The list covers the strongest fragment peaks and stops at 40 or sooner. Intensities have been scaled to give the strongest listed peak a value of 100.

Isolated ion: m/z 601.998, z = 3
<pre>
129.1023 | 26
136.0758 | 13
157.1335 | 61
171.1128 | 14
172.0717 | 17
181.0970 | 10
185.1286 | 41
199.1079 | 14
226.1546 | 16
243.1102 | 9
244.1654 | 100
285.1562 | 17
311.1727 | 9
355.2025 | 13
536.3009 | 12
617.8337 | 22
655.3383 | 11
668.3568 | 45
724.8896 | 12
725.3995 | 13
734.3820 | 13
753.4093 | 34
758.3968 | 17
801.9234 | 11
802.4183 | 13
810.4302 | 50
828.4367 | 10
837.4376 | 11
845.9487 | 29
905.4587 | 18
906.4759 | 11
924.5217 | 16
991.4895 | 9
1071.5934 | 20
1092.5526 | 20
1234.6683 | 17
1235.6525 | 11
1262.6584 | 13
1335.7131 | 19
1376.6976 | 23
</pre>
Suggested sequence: LANGLTYFIRPNAEPK
Estimated confidence: 0.99
Molecular formula: C83H130N22O23
Backbone bonds with an ion: 9 of 15
From protein: Peptidase M16 domain protein (Amuc_0576, B2UPD6)
Position in protein: 19-34
Observed mass: 1802.972 Da
Assignments: 129.1023 = y1-H2O, 136.0758 = immonium Y, 157.1335 = a2, 171.1128 = internal-GL, 172.0717 = internal-NG, 185.1286 = b2, 226.1546 = y2-H2O, 243.1102 = internal-ANG, 244.1654 = y2, 285.1562 = internal-NGL, 536.3009 = y9++, 617.8337 = y10++, 655.3383 = y6, 668.3568 = y11++, 753.4093 = y13++, 801.9234 = y14-NH3++, 802.4183 = y14-NH3++ isotope, 810.4302 = y14++, 837.4376 = y15-NH3++, 845.9487 = y15++, 924.5217 = y8, 1071.5934 = y9, 1234.6683 = y10, 1335.7131 = y11

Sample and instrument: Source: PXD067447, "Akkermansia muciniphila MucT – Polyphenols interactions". The sample was sourced from Akkermansia muciniphila ATCC BAA-835. Recorded for this sample: strain: MucT (ATCC BAA-835); material: cells; medium: basal medium; treatment: vehicle control; time: 12 h. The protease here was trypsin. Tandem mass spectra were obtained on Orbitrap Exploris 480 by means of HCD fragmentation.